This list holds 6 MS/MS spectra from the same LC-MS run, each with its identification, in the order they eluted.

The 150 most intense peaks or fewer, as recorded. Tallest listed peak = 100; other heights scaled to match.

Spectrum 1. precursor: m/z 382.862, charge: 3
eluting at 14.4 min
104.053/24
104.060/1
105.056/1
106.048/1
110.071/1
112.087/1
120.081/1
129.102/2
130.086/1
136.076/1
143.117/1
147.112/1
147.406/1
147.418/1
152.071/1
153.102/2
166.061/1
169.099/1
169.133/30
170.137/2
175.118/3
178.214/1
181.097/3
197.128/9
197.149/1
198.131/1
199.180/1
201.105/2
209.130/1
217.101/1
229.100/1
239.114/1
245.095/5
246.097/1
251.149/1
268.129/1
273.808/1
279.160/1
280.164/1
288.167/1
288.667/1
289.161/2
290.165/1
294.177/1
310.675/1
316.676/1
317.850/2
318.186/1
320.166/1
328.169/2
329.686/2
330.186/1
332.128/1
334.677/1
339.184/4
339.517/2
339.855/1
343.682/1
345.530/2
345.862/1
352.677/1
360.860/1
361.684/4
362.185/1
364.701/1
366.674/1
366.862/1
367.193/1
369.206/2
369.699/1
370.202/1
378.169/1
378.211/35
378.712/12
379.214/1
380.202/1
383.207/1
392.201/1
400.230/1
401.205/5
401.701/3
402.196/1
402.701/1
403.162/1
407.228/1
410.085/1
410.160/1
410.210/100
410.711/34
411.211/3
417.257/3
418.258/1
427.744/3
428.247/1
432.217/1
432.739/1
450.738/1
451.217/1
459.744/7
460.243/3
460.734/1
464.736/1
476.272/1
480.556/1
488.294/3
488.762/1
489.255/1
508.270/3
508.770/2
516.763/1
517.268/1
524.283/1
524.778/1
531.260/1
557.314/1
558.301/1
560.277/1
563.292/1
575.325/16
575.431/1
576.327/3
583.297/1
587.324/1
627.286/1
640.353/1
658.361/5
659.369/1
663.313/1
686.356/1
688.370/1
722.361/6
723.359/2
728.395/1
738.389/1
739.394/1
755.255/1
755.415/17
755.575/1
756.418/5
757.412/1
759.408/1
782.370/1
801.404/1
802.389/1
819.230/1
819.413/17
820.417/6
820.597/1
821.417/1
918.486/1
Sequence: MPVPM[Oxidation]SAKNR 0.99
Peak assignments: 104.053 is Imm-M, 105.056 is Imm-M iso1, 112.087 is Imm-R-NH3, 169.133 is internal PV-CO, 170.137 is internal PV-CO iso1, 175.118 is y1, 197.128 is internal PV, 198.131 is internal PV iso1, 201.105 is a2, 209.130 is y3++, 217.101 is internal PM[Oxidation]-CO, 229.100 is b2, 245.095 is internal PM[Oxidation], 246.097 is internal PM[Oxidation] iso1, 273.808 is y7+++, 279.160 is y5-H2O++, 288.167 is y5++, 288.667 is y5++ iso1, 289.161 is y2, 290.165 is y2 iso1, 294.177 is internal PVP, 328.169 is b3, 329.686 is y6-CH4SO++, 330.186 is y6-CH4SO++ iso1, 332.128 is internal PM[Oxidation]S, 339.184 is y9+++, 339.517 is y9+++ iso1, 339.855 is y9+++ iso2, 352.677 is y6-H2O++, 361.684 is y6++, 362.185 is y6++ iso1, 378.211 is y7-CH4SO++, 378.712 is y7-CH4SO++ iso1, 379.214 is y7-CH4SO++ iso2, 400.230 is y3-NH3, 401.205 is y7-H2O++, 401.701 is y7-NH3++, 402.196 is y7-NH3++ iso1, 402.701 is y7-NH3++ iso2, 403.162 is internal PM[Oxidation]SA, 410.210 is y7++, 410.711 is y7++ iso1, 411.211 is y7++ iso2, 417.257 is y3, 418.258 is y3 iso1, 427.744 is y8-CH4SO++, 428.247 is y8-CH4SO++ iso1, 450.738 is y8-H2O++, 459.744 is y8++, 460.243 is y8++ iso1, 476.272 is y9-CH4SO++, 488.294 is y4, 508.270 is y9++, 508.770 is y9++ iso1, 531.260 is internal PM[Oxidation]SAK, 557.314 is y5-H2O, 558.301 is y5-NH3, 575.325 is y5, 576.327 is y5 iso1, 658.361 is y6-CH4SO, 659.369 is y6-CH4SO iso1, 722.361 is y6, 723.359 is y6 iso1, 755.415 is y7-CH4SO, 756.418 is y7-CH4SO iso1, 757.412 is y7-CH4SO iso2, 801.404 is y7-H2O, 802.389 is y7-NH3, 819.413 is y7, 820.417 is y7 iso1, 821.417 is y7 iso2, 918.486 is y8

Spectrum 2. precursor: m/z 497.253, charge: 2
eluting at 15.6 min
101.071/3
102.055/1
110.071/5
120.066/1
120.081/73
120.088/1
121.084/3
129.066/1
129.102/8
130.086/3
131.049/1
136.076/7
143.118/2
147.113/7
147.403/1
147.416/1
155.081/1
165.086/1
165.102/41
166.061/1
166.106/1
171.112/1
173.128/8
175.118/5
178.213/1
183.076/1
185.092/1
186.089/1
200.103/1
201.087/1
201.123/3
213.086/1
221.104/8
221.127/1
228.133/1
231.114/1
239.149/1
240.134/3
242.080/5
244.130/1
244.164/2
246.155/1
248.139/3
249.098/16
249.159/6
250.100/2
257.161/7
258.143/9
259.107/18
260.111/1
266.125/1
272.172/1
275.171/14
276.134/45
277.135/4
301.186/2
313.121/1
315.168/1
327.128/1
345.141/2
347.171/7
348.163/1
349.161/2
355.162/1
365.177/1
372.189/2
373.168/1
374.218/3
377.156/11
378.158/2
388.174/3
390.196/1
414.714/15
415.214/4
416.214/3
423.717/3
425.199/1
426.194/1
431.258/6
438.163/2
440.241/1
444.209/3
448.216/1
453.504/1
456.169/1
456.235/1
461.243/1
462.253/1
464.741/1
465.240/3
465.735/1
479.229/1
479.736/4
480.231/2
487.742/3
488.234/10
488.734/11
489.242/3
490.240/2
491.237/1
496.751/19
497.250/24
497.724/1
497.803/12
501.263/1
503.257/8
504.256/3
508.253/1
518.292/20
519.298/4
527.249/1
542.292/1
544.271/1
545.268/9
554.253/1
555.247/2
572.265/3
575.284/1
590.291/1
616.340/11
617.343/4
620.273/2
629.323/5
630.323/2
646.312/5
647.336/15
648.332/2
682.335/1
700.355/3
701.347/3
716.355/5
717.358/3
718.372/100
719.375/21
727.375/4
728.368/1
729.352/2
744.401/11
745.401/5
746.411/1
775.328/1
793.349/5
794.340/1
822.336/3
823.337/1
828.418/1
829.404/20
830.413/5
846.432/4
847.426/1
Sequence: FQAESGVQK 0.99
Peak assignments: 101.071 is Imm-Q, 102.055 is Imm-E, 120.081 is Imm-F, 121.084 is Imm-F iso1, 129.102 is y1-H2O, 130.086 is y1-NH3, 147.113 is y1, 183.076 is internal AE-H2O, 200.103 is internal QA, 201.087 is internal AE, 228.133 is internal VQ, 244.130 is internal SGV, 248.139 is a2, 257.161 is y2-H2O, 258.143 is y2-NH3, 259.107 is b2-NH3, 260.111 is b2-NH3 iso1, 275.171 is y2, 276.134 is b2, 277.135 is b2 iso1, 315.168 is y6-H2O++, 345.141 is internal AESG, 347.171 is b3, 372.189 is internal SGVQ, 373.168 is internal ESGV, 414.714 is y8-H2O++, 415.214 is y8-H2O++ iso1, 423.717 is y8++, 431.258 is y4, 488.734 is precursor-NH3++, 489.242 is precursor-NH3++ iso1, 497.250 is precursor++, 501.263 is y5-NH3, 518.292 is y5, 519.298 is y5 iso1, 620.273 is b6, 629.323 is y6-H2O, 630.323 is y6-H2O iso1, 647.336 is y6, 648.332 is y6 iso1, 700.355 is y7-H2O, 718.372 is y7, 719.375 is y7 iso1, 828.418 is y8-H2O, 846.432 is y8, 847.426 is y8 iso1

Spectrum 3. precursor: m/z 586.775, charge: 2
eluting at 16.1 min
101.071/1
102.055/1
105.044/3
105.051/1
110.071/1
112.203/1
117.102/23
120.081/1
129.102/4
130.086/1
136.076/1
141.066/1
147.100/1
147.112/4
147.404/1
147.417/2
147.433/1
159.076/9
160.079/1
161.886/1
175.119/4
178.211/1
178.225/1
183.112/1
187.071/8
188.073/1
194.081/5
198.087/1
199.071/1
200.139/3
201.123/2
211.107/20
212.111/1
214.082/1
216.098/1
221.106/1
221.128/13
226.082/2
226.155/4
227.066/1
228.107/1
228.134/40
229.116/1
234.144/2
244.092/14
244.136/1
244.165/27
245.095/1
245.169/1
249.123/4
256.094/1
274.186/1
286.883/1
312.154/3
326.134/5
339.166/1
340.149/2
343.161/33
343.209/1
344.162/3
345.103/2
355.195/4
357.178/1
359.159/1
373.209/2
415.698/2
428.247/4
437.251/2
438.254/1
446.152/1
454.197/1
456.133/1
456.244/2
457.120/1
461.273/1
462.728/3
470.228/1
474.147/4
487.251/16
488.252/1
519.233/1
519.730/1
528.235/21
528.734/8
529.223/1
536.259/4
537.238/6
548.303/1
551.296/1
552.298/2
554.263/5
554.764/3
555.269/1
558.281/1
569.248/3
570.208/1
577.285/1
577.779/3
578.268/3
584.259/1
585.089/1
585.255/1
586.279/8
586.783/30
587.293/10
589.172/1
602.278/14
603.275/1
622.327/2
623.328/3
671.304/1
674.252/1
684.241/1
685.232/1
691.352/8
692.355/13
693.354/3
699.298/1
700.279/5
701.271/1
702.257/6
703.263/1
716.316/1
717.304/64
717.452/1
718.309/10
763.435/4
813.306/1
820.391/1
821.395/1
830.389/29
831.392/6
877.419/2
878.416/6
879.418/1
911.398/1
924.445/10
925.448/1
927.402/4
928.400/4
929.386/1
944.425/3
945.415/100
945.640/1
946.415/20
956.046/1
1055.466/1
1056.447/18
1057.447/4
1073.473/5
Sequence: VQDIN[Deamidated]DNEPK 0.98
Peak assignments: 101.071 is Imm-Q, 102.055 is Imm-E, 129.102 is y1-H2O, 130.086 is y1-NH3, 147.112 is y1, 200.139 is a2, 201.123 is internal DI-CO, 211.107 is b2-NH3, 212.111 is b2-NH3 iso1, 216.098 is internal QD-CO, 226.155 is y2-H2O, 228.134 is b2, 229.116 is internal DI, 244.092 is internal QD, 244.165 is y2, 245.095 is internal QD iso1, 245.169 is y2 iso1, 326.134 is b3-NH3, 343.161 is b3, 344.162 is b3 iso1, 345.103 is internal N[Deamidated]DN, 355.195 is y3-H2O, 357.178 is internal QDI, 359.159 is y6++, 373.209 is y3, 415.698 is y7++, 428.247 is a4, 456.244 is b4, 470.228 is y4-NH3, 474.147 is internal N[Deamidated]DNE, 487.251 is y4, 488.252 is y4 iso1, 528.235 is y9-H2O++, 528.734 is y9-H2O++ iso1, 537.238 is y9++, 586.783 is precursor++, 587.293 is precursor++ iso1, 602.278 is y5, 603.275 is y5 iso1, 699.298 is y6-H2O, 700.279 is y6-NH3, 701.271 is y6-NH3 iso1, 717.304 is y6, 718.309 is y6 iso1, 830.389 is y7, 831.392 is y7 iso1, 927.402 is y8-H2O, 928.400 is y8-H2O iso1, 929.386 is b8, 945.415 is y8, 946.415 is y8 iso1, 1055.466 is y9-H2O, 1056.447 is y9-NH3, 1057.447 is y9-NH3 iso1, 1073.473 is y9

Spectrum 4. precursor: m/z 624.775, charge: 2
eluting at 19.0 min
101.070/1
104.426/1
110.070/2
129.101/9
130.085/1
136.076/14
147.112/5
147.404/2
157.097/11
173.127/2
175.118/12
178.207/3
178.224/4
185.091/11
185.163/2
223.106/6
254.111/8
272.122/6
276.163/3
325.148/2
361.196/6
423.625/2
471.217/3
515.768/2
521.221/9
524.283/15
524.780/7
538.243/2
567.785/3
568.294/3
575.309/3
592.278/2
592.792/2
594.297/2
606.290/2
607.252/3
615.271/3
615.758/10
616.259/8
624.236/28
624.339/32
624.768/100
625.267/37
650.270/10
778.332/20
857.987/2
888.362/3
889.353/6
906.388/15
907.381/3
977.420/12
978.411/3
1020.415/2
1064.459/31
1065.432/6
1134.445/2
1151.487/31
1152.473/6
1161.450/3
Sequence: PSSAQQEC[Carbamidomethyl]WR 0.99
Peak assignments: 101.070 is Imm-Q, 157.097 is a2, 175.118 is y1, 185.091 is b2, 254.111 is b3-H2O, 272.122 is b3, 325.148 is b4-H2O, 361.196 is y2, 471.217 is b5, 521.221 is y3, 615.758 is precursor-H2O++, 616.259 is precursor-H2O++ iso1, 624.768 is precursor++, 625.267 is precursor++ iso1, 650.270 is y4, 778.332 is y5, 888.362 is b8, 889.353 is y6-NH3, 906.388 is y6, 907.381 is y6 iso1, 977.420 is y7, 978.411 is y7 iso1, 1064.459 is y8, 1134.445 is y9-NH3, 1151.487 is y9, 1152.473 is y9 iso1

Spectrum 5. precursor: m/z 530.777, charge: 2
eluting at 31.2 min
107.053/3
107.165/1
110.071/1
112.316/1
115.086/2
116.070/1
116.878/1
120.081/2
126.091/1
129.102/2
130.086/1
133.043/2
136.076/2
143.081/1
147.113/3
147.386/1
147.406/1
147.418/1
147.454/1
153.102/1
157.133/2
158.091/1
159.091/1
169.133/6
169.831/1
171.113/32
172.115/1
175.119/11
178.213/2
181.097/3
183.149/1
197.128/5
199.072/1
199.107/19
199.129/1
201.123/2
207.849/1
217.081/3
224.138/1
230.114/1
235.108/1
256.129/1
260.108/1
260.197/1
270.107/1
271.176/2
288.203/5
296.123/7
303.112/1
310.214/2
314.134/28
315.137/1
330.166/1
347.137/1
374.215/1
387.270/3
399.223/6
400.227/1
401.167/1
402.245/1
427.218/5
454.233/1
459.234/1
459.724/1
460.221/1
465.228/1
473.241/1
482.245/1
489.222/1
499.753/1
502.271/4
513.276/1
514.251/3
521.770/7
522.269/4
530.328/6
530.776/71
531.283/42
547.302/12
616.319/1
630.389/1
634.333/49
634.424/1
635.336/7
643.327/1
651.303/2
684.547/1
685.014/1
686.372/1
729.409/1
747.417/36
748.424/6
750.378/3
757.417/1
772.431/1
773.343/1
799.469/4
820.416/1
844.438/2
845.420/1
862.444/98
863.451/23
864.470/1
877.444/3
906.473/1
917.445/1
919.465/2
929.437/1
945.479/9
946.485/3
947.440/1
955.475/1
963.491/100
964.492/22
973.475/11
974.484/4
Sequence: PTDLSC[Carbamidomethyl]VIR 0.99
Peak assignments: 133.043 is Imm-C(cam), 158.091 is y1-NH3, 171.113 is a2, 172.115 is a2 iso1, 175.119 is y1, 181.097 is b2-H2O, 199.072 is internal TD-H2O, 199.107 is b2, 201.123 is internal LS, 217.081 is internal TD, 260.108 is internal C[Carbamidomethyl]V, 271.176 is y2-NH3, 288.203 is y2, 296.123 is b3-H2O, 314.134 is b3, 315.137 is b3 iso1, 330.166 is internal TDL, 347.137 is internal SC[Carbamidomethyl]V, 374.215 is y6++, 387.270 is y3, 399.223 is a4, 400.227 is a4 iso1, 427.218 is b4, 460.221 is internal LSC[Carbamidomethyl]V, 473.241 is y8-H2O++, 482.245 is y8++, 514.251 is b5, 521.770 is precursor-H2O++, 522.269 is precursor-H2O++ iso1, 530.776 is precursor++, 531.283 is precursor++ iso1, 547.302 is y4, 616.319 is y5-H2O, 634.333 is y5, 635.336 is y5 iso1, 729.409 is y6-H2O, 747.417 is y6, 748.424 is y6 iso1, 773.343 is b7, 844.438 is y7-H2O, 845.420 is y7-NH3, 862.444 is y7, 863.451 is y7 iso1, 945.479 is y8-H2O, 946.485 is y8-H2O iso1, 963.491 is y8, 964.492 is y8 iso1

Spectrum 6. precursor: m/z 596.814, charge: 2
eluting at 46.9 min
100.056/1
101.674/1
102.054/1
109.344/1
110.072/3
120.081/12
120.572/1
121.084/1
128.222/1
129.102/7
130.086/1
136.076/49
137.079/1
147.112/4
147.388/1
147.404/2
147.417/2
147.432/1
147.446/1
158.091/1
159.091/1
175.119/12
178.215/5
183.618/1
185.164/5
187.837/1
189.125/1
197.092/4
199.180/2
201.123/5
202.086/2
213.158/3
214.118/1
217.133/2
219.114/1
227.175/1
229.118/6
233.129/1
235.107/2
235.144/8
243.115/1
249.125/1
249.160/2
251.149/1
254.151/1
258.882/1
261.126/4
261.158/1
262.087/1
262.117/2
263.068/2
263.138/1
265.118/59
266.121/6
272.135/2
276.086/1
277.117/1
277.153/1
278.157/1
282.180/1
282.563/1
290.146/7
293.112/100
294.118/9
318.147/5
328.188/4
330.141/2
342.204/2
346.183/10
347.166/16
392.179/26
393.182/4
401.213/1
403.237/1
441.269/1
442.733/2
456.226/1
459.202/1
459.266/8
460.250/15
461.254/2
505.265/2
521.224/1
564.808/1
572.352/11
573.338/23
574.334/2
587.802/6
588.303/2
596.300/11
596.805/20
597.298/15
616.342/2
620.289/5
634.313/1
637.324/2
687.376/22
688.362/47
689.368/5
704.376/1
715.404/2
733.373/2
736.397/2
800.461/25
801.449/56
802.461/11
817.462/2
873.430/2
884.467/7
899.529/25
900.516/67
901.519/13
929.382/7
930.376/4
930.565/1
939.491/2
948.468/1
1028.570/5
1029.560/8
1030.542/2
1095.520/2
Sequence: YEVLDLLGN[Deamidated]R 0.98
Peak assignments: 102.054 is Imm-E, 136.076 is Imm-Y, 137.079 is Imm-Y iso1, 158.091 is y1-NH3, 175.119 is y1, 185.164 is internal VL-CO, 199.180 is internal LL-CO, 201.123 is internal EV-CO, 213.158 is internal VL, 227.175 is internal LL, 229.118 is internal EV, 265.118 is a2, 266.121 is a2 iso1, 272.135 is y2-H2O, 290.146 is y2, 293.112 is b2, 294.118 is b2 iso1, 328.188 is internal VLD, 330.141 is y3-NH3, 342.204 is internal EVL, 347.166 is y3, 392.179 is b3, 393.182 is b3 iso1, 441.269 is internal VLDL, 460.250 is y4, 461.254 is y4 iso1, 505.265 is b4, 573.338 is y5, 574.334 is y5 iso1, 587.802 is precursor-H2O++, 588.303 is precursor-H2O++ iso1, 596.805 is precursor++, 597.298 is precursor++ iso1, 620.289 is b5, 688.362 is y6, 689.368 is y6 iso1, 733.373 is b6, 801.449 is y7, 802.461 is y7 iso1, 900.516 is y8, 901.519 is y8 iso1, 1029.560 is y9

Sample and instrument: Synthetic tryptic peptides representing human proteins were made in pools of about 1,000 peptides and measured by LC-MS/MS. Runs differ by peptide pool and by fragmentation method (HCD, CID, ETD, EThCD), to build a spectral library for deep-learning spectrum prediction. Experimental condition: run type: standard; material: synthetic tryptic peptide pool. Fragment spectra were generated by HCD and measured on Orbitrap Fusion ETD. These are synthetic peptides, not a digest.